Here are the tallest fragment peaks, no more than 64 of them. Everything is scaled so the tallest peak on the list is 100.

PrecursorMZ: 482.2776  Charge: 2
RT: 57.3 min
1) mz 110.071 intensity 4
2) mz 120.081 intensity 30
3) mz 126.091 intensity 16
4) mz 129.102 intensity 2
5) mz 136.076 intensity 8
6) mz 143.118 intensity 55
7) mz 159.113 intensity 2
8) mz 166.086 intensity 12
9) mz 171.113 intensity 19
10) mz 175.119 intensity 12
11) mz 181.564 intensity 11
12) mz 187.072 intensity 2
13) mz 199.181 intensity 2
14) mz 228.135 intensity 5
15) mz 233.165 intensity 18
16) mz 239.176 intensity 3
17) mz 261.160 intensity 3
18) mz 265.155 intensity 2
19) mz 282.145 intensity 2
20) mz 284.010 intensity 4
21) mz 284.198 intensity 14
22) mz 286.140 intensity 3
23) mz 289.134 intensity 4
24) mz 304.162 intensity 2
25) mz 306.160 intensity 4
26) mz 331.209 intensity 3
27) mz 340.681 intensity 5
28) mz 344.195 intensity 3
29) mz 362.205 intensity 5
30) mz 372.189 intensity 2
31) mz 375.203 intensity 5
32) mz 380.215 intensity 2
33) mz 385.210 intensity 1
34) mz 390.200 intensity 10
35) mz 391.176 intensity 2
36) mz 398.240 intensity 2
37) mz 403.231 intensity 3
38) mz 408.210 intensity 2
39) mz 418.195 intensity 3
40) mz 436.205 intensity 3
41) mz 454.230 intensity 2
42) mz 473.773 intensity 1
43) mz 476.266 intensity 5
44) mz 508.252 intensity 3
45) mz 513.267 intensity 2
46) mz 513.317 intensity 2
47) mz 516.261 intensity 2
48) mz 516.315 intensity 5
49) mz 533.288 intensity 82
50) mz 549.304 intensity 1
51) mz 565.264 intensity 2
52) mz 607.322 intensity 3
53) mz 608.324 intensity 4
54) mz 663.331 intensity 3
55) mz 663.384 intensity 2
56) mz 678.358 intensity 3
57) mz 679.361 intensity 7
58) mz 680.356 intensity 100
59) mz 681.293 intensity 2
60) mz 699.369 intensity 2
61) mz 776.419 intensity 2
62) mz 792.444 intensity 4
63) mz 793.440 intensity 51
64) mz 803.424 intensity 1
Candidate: GILFGK[Acetyl]MR
Reliability: very strong
Theoretical neutral mass: 962.5372 Da | Mass error: +3.6 ppm | Bond coverage: 6 of 7 | Precursor neutral mass: 962.541 Da
Matched peaks: y1 at 175.119, y2 at 306.160, y3 at 476.266, y4 at 533.288, y5 at 680.356, y5++ at 340.681, y6 at 793.440, b2 at 171.113, b3 at 284.198, y2-NH3 at 289.134, y4-NH3 at 516.261, y5-NH3 at 663.331, y6-NH3 at 776.419, a2 at 143.118, int GK[Acetyl] at 228.135, int LF-CO at 233.165, int LF at 261.160, int FGK[Acetyl] at 375.203, imm(F) at 120.081, imm(K(ac)-NH3) at 126.091

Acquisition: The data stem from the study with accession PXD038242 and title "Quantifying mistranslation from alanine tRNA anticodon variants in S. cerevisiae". The analysed material came from Saccharomyces cerevisiae. Experimental condition: material: cells; medium: medium lacking leucine and uracil. enzyme=trypsin. MS instrument: Orbitrap Eclipse | fragmentation: HCD.